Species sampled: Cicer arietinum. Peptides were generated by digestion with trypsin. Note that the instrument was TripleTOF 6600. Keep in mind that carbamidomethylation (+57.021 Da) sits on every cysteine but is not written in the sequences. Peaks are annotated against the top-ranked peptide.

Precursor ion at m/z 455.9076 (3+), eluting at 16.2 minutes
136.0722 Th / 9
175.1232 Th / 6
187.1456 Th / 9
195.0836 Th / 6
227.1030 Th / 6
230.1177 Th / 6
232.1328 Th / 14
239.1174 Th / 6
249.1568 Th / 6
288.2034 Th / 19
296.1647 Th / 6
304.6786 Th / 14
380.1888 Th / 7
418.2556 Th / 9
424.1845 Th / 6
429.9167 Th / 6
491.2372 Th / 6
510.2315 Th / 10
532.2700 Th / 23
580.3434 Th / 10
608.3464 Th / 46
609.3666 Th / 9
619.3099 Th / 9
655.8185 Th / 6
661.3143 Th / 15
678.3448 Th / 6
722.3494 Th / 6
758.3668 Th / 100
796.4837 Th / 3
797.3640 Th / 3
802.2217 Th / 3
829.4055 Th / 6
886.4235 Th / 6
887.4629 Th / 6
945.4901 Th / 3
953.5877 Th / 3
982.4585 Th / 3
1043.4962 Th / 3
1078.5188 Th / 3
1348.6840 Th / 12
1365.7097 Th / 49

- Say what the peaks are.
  [(288.2034, "y2"), (532.2700, "y4"), (661.3143, "y5"), (758.3668, "y6"), (829.4055, "y7"), (886.4235, "y8"), (619.3099, "y11^2+"), (608.3464, "b6"), (304.6786, "b6^2+"), (1078.5188, "b10"), (232.1328, "b4-17^2+"), (296.1647, "b6-17^2+"), (1365.7097, "p"), (227.1030, "int. PE")]

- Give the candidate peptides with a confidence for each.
  KLTHGAPEDEIR
ID confidence: 99%

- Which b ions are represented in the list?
  b6 and b10.

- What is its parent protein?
  Superoxide dismutase [Cu-Zn] (LOC101512334, A0A1S2YKP6), residues 121 to 132.

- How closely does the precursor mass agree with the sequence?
  The mass error is -2.8 ppm, as the calculated m/z is 455.9089.